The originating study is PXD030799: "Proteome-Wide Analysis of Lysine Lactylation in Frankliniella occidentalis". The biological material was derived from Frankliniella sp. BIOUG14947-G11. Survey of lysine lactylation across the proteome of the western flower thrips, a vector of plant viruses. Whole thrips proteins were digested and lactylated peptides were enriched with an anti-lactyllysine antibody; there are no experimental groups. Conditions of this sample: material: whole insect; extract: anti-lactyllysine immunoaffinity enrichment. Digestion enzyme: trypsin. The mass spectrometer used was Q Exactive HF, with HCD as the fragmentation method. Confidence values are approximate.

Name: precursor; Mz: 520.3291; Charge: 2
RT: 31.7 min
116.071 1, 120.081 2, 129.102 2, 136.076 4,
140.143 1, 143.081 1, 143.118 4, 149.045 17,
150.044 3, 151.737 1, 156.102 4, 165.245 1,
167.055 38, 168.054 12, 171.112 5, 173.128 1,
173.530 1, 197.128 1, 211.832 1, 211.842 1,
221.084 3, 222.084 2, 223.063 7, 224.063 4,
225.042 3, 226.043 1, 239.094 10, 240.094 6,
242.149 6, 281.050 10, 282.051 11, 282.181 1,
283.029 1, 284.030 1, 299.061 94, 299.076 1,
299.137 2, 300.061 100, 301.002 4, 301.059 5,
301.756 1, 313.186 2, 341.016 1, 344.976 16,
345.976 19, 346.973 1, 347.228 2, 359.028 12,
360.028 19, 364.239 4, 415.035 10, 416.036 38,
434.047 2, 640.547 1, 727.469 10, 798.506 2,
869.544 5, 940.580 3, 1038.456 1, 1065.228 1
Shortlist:
- VAAAPLAVK[Lactyl]K	weak
Measured neutral mass: 1038.644 Da
Annotated peaks: 347.23 y2, 727.47 y6, 364.24 y6(2+), 798.51 y7, 869.54 y8, 940.58 y9, 171.11 b2, 242.15 b3, 313.19 b4, 129.10 y1-18, 143.12 a2